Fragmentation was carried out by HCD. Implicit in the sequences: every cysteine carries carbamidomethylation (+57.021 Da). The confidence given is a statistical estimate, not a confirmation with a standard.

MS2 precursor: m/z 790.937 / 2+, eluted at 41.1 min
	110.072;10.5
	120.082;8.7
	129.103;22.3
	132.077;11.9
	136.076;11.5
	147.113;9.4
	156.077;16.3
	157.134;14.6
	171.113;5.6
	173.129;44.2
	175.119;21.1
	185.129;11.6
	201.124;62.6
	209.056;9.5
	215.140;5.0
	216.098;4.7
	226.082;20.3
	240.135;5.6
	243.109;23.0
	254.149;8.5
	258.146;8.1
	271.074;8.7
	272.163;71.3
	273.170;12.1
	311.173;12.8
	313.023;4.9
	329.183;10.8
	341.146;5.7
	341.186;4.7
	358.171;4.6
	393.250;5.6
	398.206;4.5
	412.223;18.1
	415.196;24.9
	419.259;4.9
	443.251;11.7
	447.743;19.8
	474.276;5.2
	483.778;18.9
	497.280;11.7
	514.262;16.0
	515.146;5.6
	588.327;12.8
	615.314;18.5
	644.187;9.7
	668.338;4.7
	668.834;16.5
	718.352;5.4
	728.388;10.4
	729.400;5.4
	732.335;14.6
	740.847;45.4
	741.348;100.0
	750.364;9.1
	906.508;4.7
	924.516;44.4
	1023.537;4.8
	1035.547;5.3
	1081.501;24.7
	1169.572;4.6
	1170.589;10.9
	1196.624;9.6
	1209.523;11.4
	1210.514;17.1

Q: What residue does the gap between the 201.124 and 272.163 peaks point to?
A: gap=71.039; residue=alanine (A); residue mass=71.037

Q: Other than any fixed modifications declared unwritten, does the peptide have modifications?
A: None.

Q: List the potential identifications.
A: SIAIGSQPVLTVGTTH
Conf.: 99%

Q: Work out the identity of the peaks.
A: 272.163: b3 | 201.124: b2 | 924.516: y9 | 173.129: a2 | 415.196: y4 | 615.314: y6 | 156.077: y1 | 514.262: y5 | 329.183: internal-AIGS | 110.072: Imm-H | 728.388: y7 | 1196.624: y12 | 254.149: b3-H2O | 258.146: internal-IGS | 240.135: internal-IGS-H2O | 1035.547: y10-NH3 | 906.508: y9-H2O | 358.171: y3

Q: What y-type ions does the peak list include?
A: y1, y3, y4, y5, y6, y7, y9 and y12.

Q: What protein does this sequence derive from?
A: Endoplasmic reticulum lectin 1 (ERLEC1, Q96DZ1), residues 310 to 325.

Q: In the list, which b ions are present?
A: b2 and b3.